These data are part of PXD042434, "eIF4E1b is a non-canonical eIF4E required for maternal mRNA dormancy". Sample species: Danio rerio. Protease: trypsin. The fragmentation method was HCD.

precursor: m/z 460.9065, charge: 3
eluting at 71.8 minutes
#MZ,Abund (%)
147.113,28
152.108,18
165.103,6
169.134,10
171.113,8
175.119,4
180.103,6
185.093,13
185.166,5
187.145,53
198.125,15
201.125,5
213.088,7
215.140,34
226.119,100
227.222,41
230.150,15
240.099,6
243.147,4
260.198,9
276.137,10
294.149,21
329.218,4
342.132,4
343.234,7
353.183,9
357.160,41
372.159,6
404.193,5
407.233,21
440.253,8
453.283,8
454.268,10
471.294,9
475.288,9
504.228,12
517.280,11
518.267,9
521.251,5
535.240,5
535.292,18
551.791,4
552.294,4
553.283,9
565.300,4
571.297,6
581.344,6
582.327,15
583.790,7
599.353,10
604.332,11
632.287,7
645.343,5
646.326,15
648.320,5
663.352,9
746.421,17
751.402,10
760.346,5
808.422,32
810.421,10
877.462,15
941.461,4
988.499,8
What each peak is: y1 147.113, a2 187.145, b2 215.140, y2-CH4SO 230.150, y2-H2O 276.137, y2 294.149, y3-CH4SO 343.234, internal PQM 357.160, internal FQQ 404.193, y3 407.233, b4 440.253, y4-CH4SO 471.294, internal PQMF 504.228, y4-H2O 517.280, y4-NH3 518.267, y4 535.292, y9-CH4SO(2+) 551.791, y9-CH4SO(2+) M+1 552.294, b5-H2O 553.283, b5 571.297, y9(2+) 583.790, y5-CH4SO 599.353, internal PQMFQ 632.287, y5-NH3 646.326, y5 663.352, y6-CH4SO 746.421, internal PQMFQQ 760.346, y6 810.421, y7-CH4SO 877.462, y7 941.461
Match: LTPQMFQQLM(ox)K (confident, 99%)
Modifications: oxidation on M10; Elemental formula: C61H101N15O17S2; Mass error: +2.6 ppm; Share of listed intensity explained: 51%; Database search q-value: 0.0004; Protein match: Eukaryotic translation initiation factor 4 gamma 1a isoform X1 (eif4g1a, A0A8M3B020); Residues: 794-804; Species: Danio rerio; Order taken from the database: L1-T2, P3-Q4